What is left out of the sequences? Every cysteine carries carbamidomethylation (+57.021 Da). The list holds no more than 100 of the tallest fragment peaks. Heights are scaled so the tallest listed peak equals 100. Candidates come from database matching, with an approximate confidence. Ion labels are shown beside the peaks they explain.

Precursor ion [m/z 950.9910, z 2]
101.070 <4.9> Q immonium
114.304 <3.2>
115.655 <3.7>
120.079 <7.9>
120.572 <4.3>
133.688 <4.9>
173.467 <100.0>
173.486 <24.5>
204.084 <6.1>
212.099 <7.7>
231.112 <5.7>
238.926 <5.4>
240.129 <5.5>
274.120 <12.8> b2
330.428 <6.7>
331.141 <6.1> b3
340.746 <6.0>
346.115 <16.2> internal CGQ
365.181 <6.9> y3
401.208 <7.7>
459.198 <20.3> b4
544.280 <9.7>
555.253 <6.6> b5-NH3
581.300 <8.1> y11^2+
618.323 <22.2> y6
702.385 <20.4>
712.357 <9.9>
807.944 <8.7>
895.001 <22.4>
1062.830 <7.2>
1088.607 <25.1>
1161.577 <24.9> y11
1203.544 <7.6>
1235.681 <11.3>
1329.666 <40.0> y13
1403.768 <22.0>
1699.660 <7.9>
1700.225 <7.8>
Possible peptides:
- LCGQIPAPPSYVPGVMSK (45%)
- LCGQLPAPPSYVPGVMSK (45%)
These differ only by I and L, which have the same mass.
Observed mass: 1899.967 Da

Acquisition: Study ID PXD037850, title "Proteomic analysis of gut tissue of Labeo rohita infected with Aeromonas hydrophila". Sample species: Labeo rohita. Proteomic comparison of intestine tissue of Labeo rohita (rohu) infected with Aeromonas hydrophila versus PBS-injected controls, sampled 48 hours after challenge. Label-free discovery proteomics on four pooled samples per group, with targeted SRM validation. The sample: material: intestine tissue; treatment: vehicle (PBS injection); time: 48 hours post infection. The enzyme used for digestion was trypsin. Acquisition: HCD on Orbitrap Fusion.